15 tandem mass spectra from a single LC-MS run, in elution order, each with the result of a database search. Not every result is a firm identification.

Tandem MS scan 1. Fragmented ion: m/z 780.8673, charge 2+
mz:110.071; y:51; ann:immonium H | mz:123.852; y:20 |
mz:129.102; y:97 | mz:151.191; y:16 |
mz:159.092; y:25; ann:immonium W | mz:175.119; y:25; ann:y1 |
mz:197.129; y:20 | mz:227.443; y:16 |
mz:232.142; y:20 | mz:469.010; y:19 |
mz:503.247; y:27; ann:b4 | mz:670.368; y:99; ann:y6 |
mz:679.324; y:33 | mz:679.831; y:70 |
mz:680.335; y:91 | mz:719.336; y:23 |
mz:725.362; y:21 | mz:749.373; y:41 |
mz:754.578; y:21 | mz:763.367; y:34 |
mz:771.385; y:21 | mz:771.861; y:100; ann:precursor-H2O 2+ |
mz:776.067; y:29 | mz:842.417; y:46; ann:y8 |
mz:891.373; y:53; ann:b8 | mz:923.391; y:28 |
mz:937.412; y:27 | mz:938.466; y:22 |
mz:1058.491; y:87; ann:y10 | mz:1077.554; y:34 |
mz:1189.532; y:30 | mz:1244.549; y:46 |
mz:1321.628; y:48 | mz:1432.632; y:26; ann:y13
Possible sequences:
  KGMWSEGN[+0.9840]GSHTIR (prob. 0.90)
Precursor mass error: +3.2 ppm
Order taken from the database: G2-W4, S5-E6, G7-N8, G9-I13

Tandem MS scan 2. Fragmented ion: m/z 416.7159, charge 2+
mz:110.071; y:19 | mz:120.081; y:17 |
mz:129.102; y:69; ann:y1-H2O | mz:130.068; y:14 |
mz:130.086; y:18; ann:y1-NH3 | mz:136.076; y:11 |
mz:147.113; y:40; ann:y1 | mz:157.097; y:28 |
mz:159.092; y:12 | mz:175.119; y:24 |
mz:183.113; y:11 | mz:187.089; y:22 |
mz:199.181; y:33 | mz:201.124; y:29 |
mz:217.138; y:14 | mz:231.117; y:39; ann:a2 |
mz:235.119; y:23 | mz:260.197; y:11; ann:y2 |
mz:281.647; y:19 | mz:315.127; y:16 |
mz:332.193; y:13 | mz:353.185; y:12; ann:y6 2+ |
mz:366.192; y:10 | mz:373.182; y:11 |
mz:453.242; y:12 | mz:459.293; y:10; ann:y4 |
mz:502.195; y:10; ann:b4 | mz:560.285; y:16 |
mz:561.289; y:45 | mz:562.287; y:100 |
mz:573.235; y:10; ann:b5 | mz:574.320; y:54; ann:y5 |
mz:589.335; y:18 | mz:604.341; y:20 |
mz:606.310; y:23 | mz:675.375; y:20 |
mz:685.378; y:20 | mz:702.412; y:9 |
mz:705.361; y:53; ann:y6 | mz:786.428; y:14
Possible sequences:
  [+26.0157]-TMDQALK (prob. 0.85)
Precursor mass error: +1.4 ppm
Order taken from the database: none

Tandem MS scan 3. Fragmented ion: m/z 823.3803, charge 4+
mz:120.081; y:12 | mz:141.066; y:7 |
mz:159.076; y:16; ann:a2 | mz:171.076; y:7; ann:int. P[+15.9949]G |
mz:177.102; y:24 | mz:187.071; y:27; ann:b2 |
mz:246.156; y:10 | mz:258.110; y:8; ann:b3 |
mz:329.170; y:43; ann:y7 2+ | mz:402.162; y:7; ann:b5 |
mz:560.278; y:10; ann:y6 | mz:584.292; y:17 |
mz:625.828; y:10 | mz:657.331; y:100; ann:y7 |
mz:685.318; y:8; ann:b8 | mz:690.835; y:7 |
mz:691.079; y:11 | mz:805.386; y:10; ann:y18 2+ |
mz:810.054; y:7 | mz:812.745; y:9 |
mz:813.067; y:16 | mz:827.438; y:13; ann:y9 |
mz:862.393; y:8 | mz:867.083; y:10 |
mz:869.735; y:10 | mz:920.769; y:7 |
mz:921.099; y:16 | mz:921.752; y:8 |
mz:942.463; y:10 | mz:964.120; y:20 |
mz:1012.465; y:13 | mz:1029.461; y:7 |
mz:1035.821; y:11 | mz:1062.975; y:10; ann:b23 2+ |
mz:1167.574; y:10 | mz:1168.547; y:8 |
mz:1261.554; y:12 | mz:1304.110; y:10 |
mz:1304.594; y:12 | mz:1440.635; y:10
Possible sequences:
  GEAGSP[+15.9949]GIP[+15.9949]GPKGEDGKDGSP[+15.9949]GEPGANGLPGAAGER (prob. 0.25)

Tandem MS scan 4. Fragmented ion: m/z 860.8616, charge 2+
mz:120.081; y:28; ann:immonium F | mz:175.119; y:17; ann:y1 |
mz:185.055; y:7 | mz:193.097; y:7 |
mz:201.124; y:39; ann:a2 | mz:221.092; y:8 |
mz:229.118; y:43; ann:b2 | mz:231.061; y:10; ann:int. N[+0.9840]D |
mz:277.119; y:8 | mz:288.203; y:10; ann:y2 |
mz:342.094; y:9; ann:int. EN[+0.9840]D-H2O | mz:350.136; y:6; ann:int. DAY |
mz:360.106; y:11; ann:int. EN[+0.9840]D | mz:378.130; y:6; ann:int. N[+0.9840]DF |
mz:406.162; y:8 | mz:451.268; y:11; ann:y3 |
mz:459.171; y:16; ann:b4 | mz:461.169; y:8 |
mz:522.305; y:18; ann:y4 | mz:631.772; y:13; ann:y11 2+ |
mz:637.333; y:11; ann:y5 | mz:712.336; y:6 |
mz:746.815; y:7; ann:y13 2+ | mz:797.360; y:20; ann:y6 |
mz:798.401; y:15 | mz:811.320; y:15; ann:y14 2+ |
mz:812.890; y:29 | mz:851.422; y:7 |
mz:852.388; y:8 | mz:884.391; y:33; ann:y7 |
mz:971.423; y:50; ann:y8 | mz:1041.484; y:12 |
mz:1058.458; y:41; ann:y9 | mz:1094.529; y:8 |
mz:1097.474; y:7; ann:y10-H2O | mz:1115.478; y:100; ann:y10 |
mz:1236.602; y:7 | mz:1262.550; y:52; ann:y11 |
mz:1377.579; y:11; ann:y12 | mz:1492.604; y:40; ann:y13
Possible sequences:
  VEN[+0.9840]DFGSSSC[+57.0215]DAYLR (prob. 0.99)
Precursor mass error: +2.3 ppm
Order taken from the database: none

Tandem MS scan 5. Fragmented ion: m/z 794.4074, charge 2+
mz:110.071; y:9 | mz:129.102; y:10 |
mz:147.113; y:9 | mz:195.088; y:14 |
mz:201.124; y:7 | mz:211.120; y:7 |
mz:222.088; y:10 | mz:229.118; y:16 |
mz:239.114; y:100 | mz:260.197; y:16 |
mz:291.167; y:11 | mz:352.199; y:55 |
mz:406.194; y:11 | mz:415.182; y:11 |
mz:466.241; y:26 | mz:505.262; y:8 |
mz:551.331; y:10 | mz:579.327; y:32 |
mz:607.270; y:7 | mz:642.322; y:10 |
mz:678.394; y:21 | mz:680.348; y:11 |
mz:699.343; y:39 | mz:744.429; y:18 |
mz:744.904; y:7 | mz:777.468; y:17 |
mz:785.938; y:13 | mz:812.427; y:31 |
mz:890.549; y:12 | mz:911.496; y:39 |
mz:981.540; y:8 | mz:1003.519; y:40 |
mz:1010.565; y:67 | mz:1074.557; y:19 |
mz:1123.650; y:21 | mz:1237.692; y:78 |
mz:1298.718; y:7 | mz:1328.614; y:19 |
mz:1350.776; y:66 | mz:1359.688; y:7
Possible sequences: no peptide assigned

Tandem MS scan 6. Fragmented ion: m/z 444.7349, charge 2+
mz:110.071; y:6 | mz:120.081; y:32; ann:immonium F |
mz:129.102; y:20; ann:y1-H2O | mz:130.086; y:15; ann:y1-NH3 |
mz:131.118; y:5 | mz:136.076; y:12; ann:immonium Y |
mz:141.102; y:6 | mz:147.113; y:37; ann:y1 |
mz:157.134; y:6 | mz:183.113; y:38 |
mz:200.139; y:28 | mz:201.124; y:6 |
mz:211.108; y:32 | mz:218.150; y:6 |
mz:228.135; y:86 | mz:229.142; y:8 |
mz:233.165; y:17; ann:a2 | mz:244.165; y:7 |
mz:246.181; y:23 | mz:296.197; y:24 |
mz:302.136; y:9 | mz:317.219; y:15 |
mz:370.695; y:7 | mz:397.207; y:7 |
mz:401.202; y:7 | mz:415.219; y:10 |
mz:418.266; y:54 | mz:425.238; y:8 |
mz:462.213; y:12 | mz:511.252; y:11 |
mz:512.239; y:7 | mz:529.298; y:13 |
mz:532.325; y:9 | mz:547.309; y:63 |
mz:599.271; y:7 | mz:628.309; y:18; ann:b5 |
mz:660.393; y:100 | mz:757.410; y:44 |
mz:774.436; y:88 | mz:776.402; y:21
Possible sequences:
  FIFYGNK (prob. 0.40)

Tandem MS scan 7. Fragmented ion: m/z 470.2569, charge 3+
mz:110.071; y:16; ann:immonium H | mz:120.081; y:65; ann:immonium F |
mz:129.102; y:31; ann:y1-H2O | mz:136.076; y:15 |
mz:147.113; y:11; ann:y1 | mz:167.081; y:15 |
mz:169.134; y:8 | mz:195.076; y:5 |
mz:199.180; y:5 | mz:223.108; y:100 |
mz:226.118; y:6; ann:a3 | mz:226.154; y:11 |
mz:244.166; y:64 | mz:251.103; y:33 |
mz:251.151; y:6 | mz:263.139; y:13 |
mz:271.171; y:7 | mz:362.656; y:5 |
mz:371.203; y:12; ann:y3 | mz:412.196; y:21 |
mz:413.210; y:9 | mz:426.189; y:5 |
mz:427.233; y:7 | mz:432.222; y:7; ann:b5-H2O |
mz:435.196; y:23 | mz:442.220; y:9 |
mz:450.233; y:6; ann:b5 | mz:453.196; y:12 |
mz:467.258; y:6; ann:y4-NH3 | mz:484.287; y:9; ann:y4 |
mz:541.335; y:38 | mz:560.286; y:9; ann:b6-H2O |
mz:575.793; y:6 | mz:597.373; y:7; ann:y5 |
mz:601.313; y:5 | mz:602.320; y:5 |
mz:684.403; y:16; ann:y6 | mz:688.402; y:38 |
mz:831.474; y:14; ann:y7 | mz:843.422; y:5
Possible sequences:
  S[-18.0106]SPPVQFSLLHSK (prob. 0.45)
  SS[-18.0106]PPVQFSLLHSK (prob. 0.45)

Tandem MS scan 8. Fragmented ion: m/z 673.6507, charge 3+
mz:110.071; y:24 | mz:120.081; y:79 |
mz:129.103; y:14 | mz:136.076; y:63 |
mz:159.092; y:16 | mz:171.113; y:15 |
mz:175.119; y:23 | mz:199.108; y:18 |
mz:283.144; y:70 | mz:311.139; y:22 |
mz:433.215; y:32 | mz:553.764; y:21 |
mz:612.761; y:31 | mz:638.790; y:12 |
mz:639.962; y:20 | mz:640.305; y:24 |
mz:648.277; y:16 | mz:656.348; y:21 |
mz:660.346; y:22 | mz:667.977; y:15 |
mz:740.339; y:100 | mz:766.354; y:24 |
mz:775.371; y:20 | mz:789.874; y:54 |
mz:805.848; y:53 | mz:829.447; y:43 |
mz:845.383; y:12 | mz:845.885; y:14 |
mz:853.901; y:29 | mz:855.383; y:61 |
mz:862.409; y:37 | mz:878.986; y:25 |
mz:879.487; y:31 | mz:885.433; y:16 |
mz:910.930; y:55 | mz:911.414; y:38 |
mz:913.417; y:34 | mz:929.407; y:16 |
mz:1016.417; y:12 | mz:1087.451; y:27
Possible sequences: no peptide assigned

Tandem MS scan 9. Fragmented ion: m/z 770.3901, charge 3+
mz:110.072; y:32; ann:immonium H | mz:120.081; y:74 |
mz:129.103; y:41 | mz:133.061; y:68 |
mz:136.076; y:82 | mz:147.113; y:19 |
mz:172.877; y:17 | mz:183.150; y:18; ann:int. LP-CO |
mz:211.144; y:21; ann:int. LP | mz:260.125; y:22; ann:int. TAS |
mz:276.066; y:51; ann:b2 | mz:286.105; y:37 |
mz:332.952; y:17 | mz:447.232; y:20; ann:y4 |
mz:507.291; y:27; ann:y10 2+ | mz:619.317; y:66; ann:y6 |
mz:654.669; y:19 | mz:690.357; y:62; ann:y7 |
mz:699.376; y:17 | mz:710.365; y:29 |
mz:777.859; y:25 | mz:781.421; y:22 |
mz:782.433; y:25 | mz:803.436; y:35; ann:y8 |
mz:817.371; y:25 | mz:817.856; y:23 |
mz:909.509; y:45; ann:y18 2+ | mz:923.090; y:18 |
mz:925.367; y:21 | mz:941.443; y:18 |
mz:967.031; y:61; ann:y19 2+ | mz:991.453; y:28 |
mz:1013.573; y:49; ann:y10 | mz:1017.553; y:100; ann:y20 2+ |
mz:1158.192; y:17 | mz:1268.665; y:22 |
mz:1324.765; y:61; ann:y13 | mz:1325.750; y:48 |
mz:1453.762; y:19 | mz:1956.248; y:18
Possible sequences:
  DC[+57.0215]TN[+0.9840]GVSLHPTLPLLATASGQR (prob. 0.90)
Precursor mass error: +0.1 ppm
Order taken from the database: D1-C2, G5-H9, P10-L12, P13-L14, T17-A18, S19-R22

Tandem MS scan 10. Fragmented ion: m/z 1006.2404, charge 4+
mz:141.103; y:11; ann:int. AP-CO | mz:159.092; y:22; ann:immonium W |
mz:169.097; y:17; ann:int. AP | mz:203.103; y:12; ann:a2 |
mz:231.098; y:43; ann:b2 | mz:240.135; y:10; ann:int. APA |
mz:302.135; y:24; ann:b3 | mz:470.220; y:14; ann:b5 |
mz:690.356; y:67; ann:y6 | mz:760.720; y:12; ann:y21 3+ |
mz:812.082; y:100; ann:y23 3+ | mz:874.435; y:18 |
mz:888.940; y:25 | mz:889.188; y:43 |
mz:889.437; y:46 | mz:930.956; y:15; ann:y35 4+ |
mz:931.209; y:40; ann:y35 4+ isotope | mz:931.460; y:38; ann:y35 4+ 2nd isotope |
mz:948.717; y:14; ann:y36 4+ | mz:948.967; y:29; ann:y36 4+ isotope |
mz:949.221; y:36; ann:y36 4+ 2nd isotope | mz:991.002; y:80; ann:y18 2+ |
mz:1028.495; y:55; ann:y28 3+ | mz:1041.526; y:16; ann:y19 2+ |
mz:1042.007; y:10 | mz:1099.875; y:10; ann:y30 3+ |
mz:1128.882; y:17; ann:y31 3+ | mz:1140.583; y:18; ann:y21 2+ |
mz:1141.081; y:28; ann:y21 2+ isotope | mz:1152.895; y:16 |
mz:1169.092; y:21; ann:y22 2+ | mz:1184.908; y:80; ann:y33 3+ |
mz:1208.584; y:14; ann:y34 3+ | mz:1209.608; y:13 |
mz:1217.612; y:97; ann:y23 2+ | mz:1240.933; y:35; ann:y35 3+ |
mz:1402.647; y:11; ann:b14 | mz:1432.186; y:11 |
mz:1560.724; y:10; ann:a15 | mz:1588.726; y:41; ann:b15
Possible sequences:
  TEAPAPASTIPQESWPGPTTPSPTSRPPWAVDPAFAER and a sodium ion in place of a proton (+21.982 Da), position not fixed by the fragments (prob. 0.40)

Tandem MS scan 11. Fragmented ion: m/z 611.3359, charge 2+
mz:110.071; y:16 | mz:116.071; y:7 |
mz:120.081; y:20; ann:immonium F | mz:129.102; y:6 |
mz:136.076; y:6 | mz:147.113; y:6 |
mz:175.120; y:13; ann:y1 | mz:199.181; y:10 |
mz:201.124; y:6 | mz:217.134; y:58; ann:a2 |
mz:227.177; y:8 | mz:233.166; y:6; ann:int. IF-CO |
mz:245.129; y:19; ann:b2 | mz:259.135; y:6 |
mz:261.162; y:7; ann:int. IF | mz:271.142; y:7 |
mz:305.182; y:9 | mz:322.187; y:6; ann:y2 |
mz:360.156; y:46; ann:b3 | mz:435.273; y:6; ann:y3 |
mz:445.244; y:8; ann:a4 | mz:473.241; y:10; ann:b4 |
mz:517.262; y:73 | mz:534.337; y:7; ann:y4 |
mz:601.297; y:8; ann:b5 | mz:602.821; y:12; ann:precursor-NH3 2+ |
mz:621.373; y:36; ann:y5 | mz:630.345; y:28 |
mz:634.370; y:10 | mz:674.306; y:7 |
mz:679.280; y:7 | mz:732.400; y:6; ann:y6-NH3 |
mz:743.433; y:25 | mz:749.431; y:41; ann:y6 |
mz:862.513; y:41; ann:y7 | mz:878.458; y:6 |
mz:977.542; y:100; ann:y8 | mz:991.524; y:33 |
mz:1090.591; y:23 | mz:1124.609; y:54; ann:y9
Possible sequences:
  PFDLQSVIFR (prob. 0.99)
Precursor mass error: +1.5 ppm
Termini: one end was not made by the enzyme
Order taken from the database: none

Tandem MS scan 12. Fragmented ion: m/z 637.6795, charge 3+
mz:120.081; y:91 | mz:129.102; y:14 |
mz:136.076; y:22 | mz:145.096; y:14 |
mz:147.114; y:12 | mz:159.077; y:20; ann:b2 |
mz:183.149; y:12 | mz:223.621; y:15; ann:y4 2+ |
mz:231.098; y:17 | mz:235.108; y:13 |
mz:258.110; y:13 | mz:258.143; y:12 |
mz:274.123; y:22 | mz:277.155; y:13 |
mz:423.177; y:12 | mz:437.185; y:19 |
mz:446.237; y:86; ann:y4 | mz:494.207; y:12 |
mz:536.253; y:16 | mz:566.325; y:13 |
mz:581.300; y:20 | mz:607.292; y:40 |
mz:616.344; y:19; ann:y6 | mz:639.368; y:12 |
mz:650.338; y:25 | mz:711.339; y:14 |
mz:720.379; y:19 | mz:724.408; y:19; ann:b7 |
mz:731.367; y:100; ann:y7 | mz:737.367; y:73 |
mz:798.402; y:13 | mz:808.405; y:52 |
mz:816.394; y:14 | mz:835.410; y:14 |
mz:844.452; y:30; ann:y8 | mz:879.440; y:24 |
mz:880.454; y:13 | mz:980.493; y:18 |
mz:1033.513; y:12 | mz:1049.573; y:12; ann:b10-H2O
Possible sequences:
  ASPLQQVLTELN[+0.9840]GIPSSR (prob. 0.90)
Precursor mass error: +3.0 ppm
Order taken from the database: A1-S2, P3-V7, L8-E10, G13-I14, P15-R18

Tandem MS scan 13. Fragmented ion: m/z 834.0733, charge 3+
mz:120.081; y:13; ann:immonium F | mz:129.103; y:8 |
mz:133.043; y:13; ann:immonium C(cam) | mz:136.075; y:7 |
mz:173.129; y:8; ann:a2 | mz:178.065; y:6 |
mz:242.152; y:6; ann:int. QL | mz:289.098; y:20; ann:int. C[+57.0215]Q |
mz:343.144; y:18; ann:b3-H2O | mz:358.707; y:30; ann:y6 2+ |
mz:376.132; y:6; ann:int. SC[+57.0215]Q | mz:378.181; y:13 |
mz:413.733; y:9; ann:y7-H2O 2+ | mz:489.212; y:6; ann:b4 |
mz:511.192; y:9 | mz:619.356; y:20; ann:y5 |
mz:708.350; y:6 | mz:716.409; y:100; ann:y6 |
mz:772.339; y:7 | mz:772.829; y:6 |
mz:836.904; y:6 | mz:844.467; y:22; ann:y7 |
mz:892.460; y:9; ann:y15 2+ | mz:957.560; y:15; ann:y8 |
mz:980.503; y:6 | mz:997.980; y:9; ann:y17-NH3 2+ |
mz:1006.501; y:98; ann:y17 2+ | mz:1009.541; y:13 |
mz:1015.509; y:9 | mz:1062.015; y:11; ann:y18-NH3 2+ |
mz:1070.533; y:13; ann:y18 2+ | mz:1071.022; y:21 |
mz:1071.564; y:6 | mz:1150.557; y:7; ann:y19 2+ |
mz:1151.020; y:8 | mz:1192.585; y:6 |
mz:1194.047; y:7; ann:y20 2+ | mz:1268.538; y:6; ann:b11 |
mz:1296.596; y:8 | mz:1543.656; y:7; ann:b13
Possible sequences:
  LSC[+57.0215]QPMLSVDDFQLQPPVTFR + a sodium ion in place of a proton (+21.982 Da) (site open) (prob. 0.90)

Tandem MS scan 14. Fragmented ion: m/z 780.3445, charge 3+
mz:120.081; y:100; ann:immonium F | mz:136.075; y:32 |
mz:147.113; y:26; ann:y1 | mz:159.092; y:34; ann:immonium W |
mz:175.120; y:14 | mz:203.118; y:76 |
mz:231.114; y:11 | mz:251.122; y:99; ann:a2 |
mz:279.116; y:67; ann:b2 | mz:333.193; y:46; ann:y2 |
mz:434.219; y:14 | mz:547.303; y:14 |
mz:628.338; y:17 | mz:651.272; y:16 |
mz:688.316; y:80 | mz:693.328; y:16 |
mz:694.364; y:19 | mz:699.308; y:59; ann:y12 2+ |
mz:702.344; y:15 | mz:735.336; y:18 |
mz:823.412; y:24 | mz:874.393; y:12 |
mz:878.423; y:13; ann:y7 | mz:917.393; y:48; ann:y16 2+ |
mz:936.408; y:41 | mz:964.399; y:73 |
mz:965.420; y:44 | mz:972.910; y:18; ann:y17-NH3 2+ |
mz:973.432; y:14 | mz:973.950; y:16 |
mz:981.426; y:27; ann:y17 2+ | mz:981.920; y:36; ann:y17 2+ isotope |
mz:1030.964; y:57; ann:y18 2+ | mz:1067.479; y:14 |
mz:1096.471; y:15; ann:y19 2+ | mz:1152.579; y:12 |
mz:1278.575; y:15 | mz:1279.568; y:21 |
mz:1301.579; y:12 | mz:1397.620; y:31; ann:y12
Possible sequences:
  FMVQSMFAPPDTSDMEAVWK and a sodium ion in place of a proton (+21.982 Da), position not fixed by the fragments (prob. 0.40)

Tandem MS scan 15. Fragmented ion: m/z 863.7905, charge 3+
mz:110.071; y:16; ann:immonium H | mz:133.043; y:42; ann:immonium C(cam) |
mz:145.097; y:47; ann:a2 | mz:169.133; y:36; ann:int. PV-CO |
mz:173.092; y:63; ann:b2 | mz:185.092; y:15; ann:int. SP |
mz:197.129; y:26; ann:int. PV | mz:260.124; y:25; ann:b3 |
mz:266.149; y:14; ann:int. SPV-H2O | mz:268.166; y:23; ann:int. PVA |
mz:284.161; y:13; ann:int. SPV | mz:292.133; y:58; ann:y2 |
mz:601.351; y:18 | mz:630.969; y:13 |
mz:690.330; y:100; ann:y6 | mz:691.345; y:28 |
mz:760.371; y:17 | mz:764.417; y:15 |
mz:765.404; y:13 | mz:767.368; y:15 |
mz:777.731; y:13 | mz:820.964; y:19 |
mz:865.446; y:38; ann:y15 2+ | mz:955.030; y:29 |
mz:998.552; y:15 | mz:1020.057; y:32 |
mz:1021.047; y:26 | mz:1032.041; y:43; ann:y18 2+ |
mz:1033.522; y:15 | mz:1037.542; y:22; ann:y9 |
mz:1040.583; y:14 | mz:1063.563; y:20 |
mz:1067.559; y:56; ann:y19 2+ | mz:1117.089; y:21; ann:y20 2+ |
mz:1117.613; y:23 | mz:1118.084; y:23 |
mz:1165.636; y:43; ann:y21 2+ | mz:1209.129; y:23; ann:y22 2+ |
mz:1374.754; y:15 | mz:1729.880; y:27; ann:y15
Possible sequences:
  TASPVAPVHPPIQWAPHLPGLMC[+57.0215]L (prob. 0.90)
Precursor mass error: +3.9 ppm
Termini: one end was not made by the enzyme
Order taken from the database: T1-A2, P7-H9, P10-A15, P16-L18, P19-M22, C23-L24

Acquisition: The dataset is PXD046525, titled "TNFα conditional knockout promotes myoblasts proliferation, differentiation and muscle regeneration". Derived from Mus musculus. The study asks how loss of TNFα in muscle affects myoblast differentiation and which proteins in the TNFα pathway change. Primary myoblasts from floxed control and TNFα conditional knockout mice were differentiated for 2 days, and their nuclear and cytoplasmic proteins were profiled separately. Conditions of this sample: material: primary myoblasts; genotype: floxed control (Tnf flox); time: 2 days differentiation; extract: nuclear protein fraction. Proteins were proteolysed with trypsin. For these measurements the instrument was Orbitrap Exploris 480 and fragmentation was done by HCD.